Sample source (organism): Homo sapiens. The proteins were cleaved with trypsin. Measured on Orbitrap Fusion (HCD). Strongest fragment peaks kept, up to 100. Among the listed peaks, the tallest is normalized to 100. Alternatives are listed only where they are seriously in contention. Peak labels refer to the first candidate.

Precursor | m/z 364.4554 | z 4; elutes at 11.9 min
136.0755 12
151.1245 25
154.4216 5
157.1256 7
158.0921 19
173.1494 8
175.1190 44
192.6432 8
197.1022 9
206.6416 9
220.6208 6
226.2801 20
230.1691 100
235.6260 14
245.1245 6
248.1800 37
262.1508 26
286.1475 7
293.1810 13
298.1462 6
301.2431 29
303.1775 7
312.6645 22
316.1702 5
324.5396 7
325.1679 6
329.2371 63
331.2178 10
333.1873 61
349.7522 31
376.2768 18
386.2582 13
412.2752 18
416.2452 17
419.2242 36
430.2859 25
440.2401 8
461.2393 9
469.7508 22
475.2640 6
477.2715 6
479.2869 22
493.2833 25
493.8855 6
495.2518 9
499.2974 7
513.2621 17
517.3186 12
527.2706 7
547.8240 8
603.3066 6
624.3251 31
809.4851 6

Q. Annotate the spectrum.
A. [(175.1190, "y(1) +R"), (262.1508, "y(2) +S"), (333.1873, "y(3) +A"), (235.6260, "y(4)(2+) +H"), (527.2706, "y(5) +G"), (624.3251, "y(6) +P"), (312.6645, "y(6)(2+)"), (419.2242, "y(8)(2+) +GR"), (469.7508, "y(9)(2+) +T"), (513.2621, "y(10)(2+) +S"), (329.2371, "b(1) +(tmt)-V"), (430.2859, "b(2) +T"), (517.3186, "b(3) +S"), (416.2452, "b(6)(2+) +TGR"), (493.2833, "b(8)(2+) +PG"), (158.0921, "y(1)-NH3"), (245.1245, "y(2)-NH3"), (461.2393, "y(9)-NH3(2+)"), (412.2752, "b(2)-H2O"), (301.2431, "a(1)"), (230.1691, "tag ion")]

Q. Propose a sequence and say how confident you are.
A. (tmt)-VTSTGRPGHASR
Est. probability: 0.99

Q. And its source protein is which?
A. Aminoacylase-1 (ACY1, Q03154), residues 198 to 209.

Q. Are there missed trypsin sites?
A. The peptide contains none.

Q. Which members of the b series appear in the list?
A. b1, b2, b3, b6 and b8.